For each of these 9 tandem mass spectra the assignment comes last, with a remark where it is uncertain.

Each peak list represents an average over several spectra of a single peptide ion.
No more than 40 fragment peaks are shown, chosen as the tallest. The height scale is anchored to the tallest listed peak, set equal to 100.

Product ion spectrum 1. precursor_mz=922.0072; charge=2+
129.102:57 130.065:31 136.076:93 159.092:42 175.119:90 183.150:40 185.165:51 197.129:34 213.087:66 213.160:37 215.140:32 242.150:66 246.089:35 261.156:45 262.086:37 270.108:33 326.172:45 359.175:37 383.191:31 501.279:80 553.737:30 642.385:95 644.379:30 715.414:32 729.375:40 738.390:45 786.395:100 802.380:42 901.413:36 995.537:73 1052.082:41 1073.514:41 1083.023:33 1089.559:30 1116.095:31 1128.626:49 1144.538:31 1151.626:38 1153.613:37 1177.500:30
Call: TSASLAALWQVVNQIGGK
ID confidence: toss-up, 60%
What each peak is: 129.102 is y1-H2O, 159.092 is immonium W, 261.156 is y3, 715.414 is b8, 1128.626 is b11

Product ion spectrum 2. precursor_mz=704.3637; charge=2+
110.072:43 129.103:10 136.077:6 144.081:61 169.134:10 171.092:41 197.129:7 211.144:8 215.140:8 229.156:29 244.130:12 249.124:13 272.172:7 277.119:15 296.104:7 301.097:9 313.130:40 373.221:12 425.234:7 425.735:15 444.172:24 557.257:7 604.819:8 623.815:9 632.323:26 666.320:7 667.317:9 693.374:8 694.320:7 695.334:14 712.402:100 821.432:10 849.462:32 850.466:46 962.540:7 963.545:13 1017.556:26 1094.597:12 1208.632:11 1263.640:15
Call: (me)-WNMLHPLETPR
ID confidence: near certain, 99%
Bond coverage: 5 of 10
What each peak is: 110.072 is immonium H, 272.172 is y2, 373.221 is y3, 425.234 is y7^2, 712.402 is y6, 849.462 is y7, 962.540 is y8

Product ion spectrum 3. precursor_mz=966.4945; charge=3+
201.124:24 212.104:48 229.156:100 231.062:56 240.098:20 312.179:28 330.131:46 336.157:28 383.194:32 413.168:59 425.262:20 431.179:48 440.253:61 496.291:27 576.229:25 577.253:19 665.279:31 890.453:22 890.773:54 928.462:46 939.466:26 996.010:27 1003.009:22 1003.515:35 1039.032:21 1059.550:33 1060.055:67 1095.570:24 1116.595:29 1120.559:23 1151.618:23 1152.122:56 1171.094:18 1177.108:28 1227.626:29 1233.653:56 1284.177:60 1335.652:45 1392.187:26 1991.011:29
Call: DDVTYAIKPTCWPGLDIIPSCLALHR
ID confidence: very likely, 90%
Bond coverage: 7 of 25
What each peak is: 231.062 is b2, 312.179 is y2, 330.131 is b3, 336.157 is internal TYA, 383.194 is internal PGLD, 413.168 is b4-H2O, 425.262 is y3, 431.179 is b4, 576.229 is b5-H2O, 665.279 is b6, 1003.515 is b9

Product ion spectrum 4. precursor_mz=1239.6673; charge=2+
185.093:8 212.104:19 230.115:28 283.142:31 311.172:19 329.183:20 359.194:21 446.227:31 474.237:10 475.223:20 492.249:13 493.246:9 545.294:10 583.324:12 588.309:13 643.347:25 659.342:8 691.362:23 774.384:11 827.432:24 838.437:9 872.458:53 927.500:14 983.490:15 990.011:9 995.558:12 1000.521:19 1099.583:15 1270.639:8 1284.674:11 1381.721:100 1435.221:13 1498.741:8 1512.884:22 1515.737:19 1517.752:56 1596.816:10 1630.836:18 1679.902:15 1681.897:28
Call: GALTLTQVVDVPGQVQPMVVSPDK
ID confidence: very likely, 90%
Bond coverage: 8 of 23
What each peak is: 283.142 is internal PGQ, 311.172 is internal TQV-H2O, 329.183 is internal TQV, 359.194 is y3, 446.227 is y4, 545.294 is y5, 691.362 is y13^2, 872.458 is y8, 983.490 is y9-NH3, 1000.521 is y9, 1099.583 is y10, 1284.674 is y12, 1381.721 is y13

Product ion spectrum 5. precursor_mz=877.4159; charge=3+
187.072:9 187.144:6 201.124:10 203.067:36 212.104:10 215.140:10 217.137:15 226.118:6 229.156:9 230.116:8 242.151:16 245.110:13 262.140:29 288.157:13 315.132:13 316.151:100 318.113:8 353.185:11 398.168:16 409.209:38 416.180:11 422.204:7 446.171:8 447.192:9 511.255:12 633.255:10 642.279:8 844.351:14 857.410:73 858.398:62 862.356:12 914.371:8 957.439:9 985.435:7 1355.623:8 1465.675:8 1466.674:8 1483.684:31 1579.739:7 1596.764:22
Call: SDLMGEQTILC(cam)GMLQAGSLLCFDK
ID confidence: very likely, 90%
Bond coverage: 7 of 23
What each peak is: 203.067 is b2, 262.140 is y2, 288.157 is a3, 315.132 is internal GEQ, 316.151 is b3, 318.113 is internal MGE, 409.209 is y3, 416.180 is internal GEQT, 446.171 is internal MGEQ, 447.192 is b4, 633.255 is b6, 844.351 is b8-H2O, 862.356 is b8, 957.439 is b9-H2O

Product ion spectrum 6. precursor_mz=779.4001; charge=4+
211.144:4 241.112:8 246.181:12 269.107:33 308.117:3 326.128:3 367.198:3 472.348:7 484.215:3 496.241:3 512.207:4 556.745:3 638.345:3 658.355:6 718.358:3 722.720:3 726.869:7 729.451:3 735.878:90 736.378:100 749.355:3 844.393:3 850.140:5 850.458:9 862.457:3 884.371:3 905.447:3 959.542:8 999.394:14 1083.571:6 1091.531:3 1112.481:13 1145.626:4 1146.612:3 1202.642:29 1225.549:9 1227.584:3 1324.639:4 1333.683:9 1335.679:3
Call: VNPGSIILSAEM(ox)M(ox)LRHMGWTEAADLIVK
ID confidence: toss-up, 50%
Runners-up: VNPGSIILSAEM(ox)MLRHM(ox)GWTEAADLIVK - long shot, 10%; VNPGSIILSAEMM(ox)LRHM(ox)GWTEAADLIVK - long shot, 10%; VNPGSIILSAEM(ox)MLRH(ox)MGWTEAADLIVK - long shot, 5%
Same sequence; the site is what is uncertain.
What each peak is for the leading candidate: 241.112 is internal HM-CO, 246.181 is y2, 269.107 is internal HM, 326.128 is internal HMG, 472.348 is y4, 512.207 is internal HMGW, 726.869 is y13-H2O^2, 729.451 is y7, 735.878 is y13^2, 736.378 is y13^2 M+1, 959.542 is y9, 1145.626 is y10, 1146.612 is y10 M+1, 1202.642 is y11, 1333.683 is y12

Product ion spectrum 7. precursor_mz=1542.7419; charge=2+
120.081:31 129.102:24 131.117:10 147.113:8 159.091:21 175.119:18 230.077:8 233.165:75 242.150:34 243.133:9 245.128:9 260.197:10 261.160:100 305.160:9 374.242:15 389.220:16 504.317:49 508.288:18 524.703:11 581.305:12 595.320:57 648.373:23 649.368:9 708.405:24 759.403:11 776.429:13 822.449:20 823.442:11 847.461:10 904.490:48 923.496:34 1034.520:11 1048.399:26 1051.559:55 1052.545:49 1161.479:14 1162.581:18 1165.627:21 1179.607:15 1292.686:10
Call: DNLLM(ox)RMKDEEWNDIIETNLSSVFR
ID confidence: toss-up, 55%
Runners-up: DNLLMRM(ox)KDEEWNDIIETNLSSVFR - long shot, 30%; DNLLMRMKDEEW(ox)NDIIETNLSSVFR - long shot, 10%
Same sequence; the site is what is uncertain.
What each peak is for the leading candidate: 120.081 is immonium F, 159.091 is immonium W, 175.119 is y1, 230.077 is b2, 305.160 is y2-NH3, 508.288 is y4, 595.320 is y5, 708.405 is y6, 822.449 is y7, 823.442 is y7 M+1, 923.496 is y8, 1034.520 is y9-H2O, 1052.545 is y9, 1165.627 is y10

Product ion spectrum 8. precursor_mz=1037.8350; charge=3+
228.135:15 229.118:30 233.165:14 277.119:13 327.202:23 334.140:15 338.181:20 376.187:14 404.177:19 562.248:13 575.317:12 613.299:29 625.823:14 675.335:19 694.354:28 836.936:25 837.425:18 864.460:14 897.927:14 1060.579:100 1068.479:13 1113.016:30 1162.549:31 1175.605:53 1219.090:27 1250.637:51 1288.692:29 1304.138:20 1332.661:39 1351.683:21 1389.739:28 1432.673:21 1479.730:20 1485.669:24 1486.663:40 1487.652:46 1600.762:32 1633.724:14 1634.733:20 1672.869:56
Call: DLFEGLLVSDLDGHPAPGV(ox)AESWDNKDAK
ID confidence: very likely, 90%
Bond coverage: 11 of 28
What each peak is: 229.118 is b2, 334.140 is internal FEG, 376.187 is b3, 562.248 is b5, 575.317 is y5, 675.335 is b6, 897.927 is y17^2, 1113.016 is y21^2, 1162.549 is y22^2, 1219.090 is y23^2, 1304.138 is y25^2, 1432.673 is y13, 1600.762 is y15

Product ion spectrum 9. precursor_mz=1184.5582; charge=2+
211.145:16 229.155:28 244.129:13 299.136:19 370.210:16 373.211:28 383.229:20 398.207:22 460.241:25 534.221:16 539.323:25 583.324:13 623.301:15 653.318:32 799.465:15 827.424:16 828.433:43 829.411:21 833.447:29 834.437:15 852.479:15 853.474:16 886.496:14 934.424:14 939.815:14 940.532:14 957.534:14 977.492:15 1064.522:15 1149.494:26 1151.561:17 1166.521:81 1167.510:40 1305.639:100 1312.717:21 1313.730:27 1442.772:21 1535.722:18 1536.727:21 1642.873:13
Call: FWQASGGVTEPGSSGSPIYSPEK
ID confidence: very likely, 90%
Bond coverage: 9 of 22
What each peak is: 373.211 is y3, 460.241 is y4, 623.301 is y5, 653.318 is y13^2, 833.447 is y7, 834.437 is y7 M+1, 934.424 is b9, 977.492 is y9, 1064.522 is y10, 1151.561 is y11, 1305.639 is y13, 1535.722 is b16, 1536.727 is b16 M+1

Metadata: Origin (species): Escherichia coli. Fragment ions were generated by HCD.